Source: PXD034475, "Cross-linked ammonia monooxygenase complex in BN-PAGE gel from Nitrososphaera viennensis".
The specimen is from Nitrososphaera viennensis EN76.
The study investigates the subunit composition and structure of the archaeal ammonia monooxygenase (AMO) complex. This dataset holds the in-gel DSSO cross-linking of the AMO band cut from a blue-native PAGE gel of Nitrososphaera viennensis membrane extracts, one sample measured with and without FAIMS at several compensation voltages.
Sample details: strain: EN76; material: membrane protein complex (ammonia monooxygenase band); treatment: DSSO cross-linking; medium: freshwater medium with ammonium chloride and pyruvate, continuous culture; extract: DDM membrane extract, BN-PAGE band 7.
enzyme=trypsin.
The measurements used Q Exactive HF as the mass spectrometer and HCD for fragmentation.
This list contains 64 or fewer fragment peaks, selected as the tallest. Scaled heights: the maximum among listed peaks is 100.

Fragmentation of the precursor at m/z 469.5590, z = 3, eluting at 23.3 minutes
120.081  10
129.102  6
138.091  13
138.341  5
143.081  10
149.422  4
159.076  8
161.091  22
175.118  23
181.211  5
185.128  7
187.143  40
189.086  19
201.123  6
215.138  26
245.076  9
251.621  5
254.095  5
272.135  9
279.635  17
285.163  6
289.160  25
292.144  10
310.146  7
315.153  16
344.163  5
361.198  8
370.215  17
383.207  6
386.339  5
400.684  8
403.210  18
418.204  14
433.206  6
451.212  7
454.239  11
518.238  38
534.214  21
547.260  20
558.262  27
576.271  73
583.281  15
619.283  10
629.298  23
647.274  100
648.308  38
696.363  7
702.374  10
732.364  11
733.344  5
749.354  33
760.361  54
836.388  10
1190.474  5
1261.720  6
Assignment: RVM[Oxidation]DELAGTENR
Certainty: near certain
Molecular formula: C55H95N19O22S; Share of listed intensity explained: 57%; Residues the ladder does not order: R1-M3, G8-T9
Peak identities:
m/z 120.081: b2-NH3²⁺
m/z 159.076: internal GT
m/z 175.118: y1
m/z 185.128: internal LA
m/z 245.076: internal DE
m/z 272.135: y2-NH3
m/z 279.635: y5-H2O²⁺
m/z 289.160: y2
m/z 315.153: y6-H2O²⁺
m/z 403.210: b3
m/z 418.204: y3
m/z 454.239: b4-CH4SO
m/z 518.238: b4
m/z 558.262: y5-H2O
m/z 576.271: y5
m/z 583.281: b5-CH4SO
m/z 619.283: a5
m/z 629.298: y6-H2O
m/z 647.274: b5
m/z 696.363: b6-CH4SO
m/z 732.364: a6
m/z 760.361: b6